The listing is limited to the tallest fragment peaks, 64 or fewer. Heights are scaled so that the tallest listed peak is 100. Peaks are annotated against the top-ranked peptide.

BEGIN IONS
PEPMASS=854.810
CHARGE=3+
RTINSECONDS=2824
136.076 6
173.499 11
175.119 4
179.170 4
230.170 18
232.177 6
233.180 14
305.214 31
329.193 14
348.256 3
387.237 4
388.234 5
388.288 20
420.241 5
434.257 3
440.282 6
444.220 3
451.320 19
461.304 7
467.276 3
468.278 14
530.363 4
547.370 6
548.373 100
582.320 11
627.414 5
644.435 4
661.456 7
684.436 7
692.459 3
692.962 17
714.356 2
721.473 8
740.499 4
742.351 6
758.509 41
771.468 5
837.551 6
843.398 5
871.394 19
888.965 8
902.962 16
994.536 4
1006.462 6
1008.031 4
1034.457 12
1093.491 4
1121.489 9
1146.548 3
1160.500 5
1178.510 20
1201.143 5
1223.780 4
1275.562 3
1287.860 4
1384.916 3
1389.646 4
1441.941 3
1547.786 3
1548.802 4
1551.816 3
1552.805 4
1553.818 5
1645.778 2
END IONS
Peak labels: {"451.320": "y(1)", "548.373": "y(2)", "661.456": "y(3)", "758.509": "y(4)", "1287.860": "y(6)", "644.435": "y(6)^2+", "1384.916": "y(7)", "692.962": "y(7)^2+", "1441.941": "y(8)", "721.473": "y(8)^2+", "468.278": "b(1)", "582.320": "b(2)", "742.351": "b(3)", "871.394": "b(4)", "1034.457": "b(5)", "1121.489": "b(6)", "1178.510": "b(7)", "1275.562": "b(8)", "902.962": "b(10)^2+", "1008.031": "b(12)^2+", "530.363": "y(2)-H2O", "740.499": "y(4)-H2O", "1160.500": "b(7)-H2O", "440.282": "a(1)", "714.356": "a(3)", "843.398": "a(4)", "1006.462": "a(5)", "1093.491": "a(6)", "627.414": "int PPK(tmtpro)", "684.436": "int GPPK(tmtpro)", "837.551": "int PPK(tmtpro)PL", "136.076": "Y immonium", "305.214": "whole tag"}
Proposed sequence: (tmtpro)-YNC(cam)EYSGPPK(tmtpro)PLPK(tmtpro) 0.99
Mods: a TMTpro tag on the N-terminus, carbamidomethylation on C3, a TMTpro tag on K10 and a TMTpro tag on K14
Theoretical neutral mass: 2561.4134 Da
Share of listed intensity explained: 69%
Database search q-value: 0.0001
From protein: NPC intracellular cholesterol transporter 1 (Npc1, G3V7K5)
Protein positions: 41-54
Precursor neutral mass: 2561.408 Da
Order taken from the database: P9-K10

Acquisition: Sample from Rattus norvegicus. The sample: material: whole brain. The proteins had been digested by trypsin. Peptides were fragmented with HCD and the spectra were recorded on Orbitrap Fusion.